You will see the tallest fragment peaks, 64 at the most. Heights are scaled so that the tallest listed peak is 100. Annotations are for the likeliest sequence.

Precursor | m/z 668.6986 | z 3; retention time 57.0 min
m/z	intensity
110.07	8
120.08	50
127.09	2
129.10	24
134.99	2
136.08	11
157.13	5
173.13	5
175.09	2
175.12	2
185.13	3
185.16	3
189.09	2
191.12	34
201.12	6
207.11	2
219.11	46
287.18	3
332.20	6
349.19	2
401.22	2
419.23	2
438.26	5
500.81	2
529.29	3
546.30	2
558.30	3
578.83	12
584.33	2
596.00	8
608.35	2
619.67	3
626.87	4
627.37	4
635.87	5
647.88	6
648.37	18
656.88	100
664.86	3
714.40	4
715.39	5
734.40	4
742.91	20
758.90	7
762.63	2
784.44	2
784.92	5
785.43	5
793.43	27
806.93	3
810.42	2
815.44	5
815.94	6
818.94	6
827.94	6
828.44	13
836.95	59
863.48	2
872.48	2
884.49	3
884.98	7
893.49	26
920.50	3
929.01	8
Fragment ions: 175.12 -> y1 +R | 500.81 -> y8^2 | 656.88 -> y11^2 +PSQ | 714.40 -> y12^2 +D | 742.91 -> y13^2 +G | 793.43 -> y14^2 +T | 836.95 -> y15^2 +S | 558.30 -> y15^3 | 893.49 -> y16^2 +L | 596.00 -> y16^3 | 929.01 -> y17^2 +A | 619.67 -> y17^3 | 219.11 -> b2 +FA | 332.20 -> b3 +L | 419.23 -> b4 +S | 647.88 -> y11-18^2 | 648.37 -> y11-17^2 | 734.40 -> y13-17^2 | 784.92 -> y14-17^2 | 827.94 -> y15-18^2 | 828.44 -> y15-17^2 | 884.49 -> y16-18^2 | 884.98 -> y16-17^2 | 920.50 -> y17-17^2 | 401.22 -> b4-18 | 191.12 -> a2 | 157.13 -> internal AL-28 | 173.13 -> internal LS-28 | 185.13 -> internal AL | 189.09 -> internal ST | 201.12 -> internal LS | 120.08 -> imm F
Best hit: FALSTGDPSQPVRLFRGR
Estimated confidence: near certain, 99%
Could also be: -
Mods: none
Calculated mass: 2003.0701 Da
Bond coverage: 9 of 17
Neutral mass: 2003.074 Da

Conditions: Species listed for the study: Escherichia coli and Homo sapiens. Recorded for this sample: strain: A549; material: cells. No enzymatic digestion preceded the measurement of these peptides. Run on Orbitrap Exploris 480, fragmented with HCD.